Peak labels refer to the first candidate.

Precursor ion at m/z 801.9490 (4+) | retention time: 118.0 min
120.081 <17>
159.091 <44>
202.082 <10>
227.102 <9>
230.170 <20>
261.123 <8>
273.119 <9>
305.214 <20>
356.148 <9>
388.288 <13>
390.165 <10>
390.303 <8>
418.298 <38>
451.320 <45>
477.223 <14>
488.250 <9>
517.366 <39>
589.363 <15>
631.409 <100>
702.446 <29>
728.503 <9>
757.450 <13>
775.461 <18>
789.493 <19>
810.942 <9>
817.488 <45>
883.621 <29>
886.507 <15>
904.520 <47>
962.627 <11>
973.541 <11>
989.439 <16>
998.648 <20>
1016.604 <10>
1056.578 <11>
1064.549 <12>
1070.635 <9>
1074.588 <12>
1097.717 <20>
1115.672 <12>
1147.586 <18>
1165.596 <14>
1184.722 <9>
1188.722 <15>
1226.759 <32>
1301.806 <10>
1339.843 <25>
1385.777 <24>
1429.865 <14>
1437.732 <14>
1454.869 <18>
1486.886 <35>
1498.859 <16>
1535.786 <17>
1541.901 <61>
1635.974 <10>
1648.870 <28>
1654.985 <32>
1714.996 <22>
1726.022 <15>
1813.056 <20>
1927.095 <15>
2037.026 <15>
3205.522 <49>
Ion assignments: {"631.409": "b3", "1541.901": "y8", "904.520": "b5", "451.320": "y1", "817.488": "b4", "159.091": "Imm-W", "517.366": "b2", "418.298": "b1", "1226.759": "y5", "1654.985": "y9", "883.621": "y2", "1339.843": "y6", "998.648": "y3", "1813.056": "y11", "305.214": "whole tag", "1097.717": "y4", "789.493": "a4", "1147.586": "b7-18", "1454.869": "y7", "886.507": "b5-18", "1726.022": "y10", "1927.095": "y12", "1165.596": "b7", "1064.549": "b6", "202.082": "int(NS)", "273.119": "int(NSA)", "390.303": "a1"}
Putative peptide: (+304.21)-LVNWSC(+57.02)TLNSAISDIEVDK(+304.21)K(+304.21), 0.99
Modifications: a TMTpro tag on the N-terminus, carbamidomethylation on C6, a TMTpro tag on K19 and a TMTpro tag on K20 | Elemental formula: C123[13C]21H237N29[15N]6O43S | Calculated mass: 3203.7682 Da | Mass error: -0.4 ppm | Bond coverage: 19 of 19 | Protein match: Valine--tRNA ligase (Vars1, Q9Z1Q9) | Location: 473-492 | Organism: Mus musculus | Residues whose order the peaks leave open: none

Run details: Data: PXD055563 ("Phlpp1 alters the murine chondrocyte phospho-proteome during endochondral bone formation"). organism=Mus musculus. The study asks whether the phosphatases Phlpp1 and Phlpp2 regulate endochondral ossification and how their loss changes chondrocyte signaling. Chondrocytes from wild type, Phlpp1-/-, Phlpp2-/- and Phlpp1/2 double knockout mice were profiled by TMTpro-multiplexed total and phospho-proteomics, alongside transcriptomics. Proteins were digested with trypsin. For these measurements the instrument was Orbitrap Fusion Lumos.